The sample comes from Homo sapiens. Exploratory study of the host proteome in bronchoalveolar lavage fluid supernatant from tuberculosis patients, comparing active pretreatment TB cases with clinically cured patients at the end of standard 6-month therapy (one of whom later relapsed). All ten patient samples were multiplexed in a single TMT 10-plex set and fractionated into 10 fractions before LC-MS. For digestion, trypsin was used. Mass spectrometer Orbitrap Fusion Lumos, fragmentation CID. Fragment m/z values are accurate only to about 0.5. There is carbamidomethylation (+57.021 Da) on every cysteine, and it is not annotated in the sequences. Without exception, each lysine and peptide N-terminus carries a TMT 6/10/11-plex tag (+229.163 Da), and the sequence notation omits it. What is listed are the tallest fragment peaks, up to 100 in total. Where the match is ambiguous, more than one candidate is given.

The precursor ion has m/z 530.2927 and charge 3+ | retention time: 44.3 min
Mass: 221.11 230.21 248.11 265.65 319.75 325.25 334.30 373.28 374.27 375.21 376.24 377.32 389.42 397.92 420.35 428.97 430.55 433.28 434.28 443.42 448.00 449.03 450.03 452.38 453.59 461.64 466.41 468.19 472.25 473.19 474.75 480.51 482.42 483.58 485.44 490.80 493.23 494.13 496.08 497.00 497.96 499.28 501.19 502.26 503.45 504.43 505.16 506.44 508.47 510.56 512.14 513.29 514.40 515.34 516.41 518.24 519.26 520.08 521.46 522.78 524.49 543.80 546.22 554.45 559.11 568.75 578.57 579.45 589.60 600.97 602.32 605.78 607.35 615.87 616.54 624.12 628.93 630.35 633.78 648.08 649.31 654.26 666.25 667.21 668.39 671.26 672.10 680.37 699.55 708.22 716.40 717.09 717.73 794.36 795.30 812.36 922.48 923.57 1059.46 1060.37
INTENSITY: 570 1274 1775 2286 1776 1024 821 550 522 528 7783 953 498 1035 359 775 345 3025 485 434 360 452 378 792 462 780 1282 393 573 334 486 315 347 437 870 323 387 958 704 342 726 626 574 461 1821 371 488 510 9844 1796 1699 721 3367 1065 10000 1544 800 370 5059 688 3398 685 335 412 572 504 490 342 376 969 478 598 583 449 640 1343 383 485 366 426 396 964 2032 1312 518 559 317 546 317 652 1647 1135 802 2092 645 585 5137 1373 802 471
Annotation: 376.24 y1 +K; 433.28 y2 +G; 334.30 y4^2+ +HP; 503.45 b2 +SW; 666.25 b3 +Y; 794.36 b4 +Q; 397.92 b4^2+; 922.48 b5 +Q; 1059.46 b6 +H; 521.46 b6-H2O^2+; 524.49 prec-H2O^3+; 377.32 y1 M+1; 434.28 y2 M+1; 504.43 b2 M+1; 1060.37 b6 M+1
Peptide candidates:
- SWYQQHPGK (99%)
PTMs: only the fixed ones; Monoisotopic mass: 1587.8564 Da; Explained intensity: 30%; Bond coverage: 7 of 8; Neutral mass: 1587.856 Da; Termini: one end was not made by the enzyme; Residues whose order the peaks leave open: S1-W2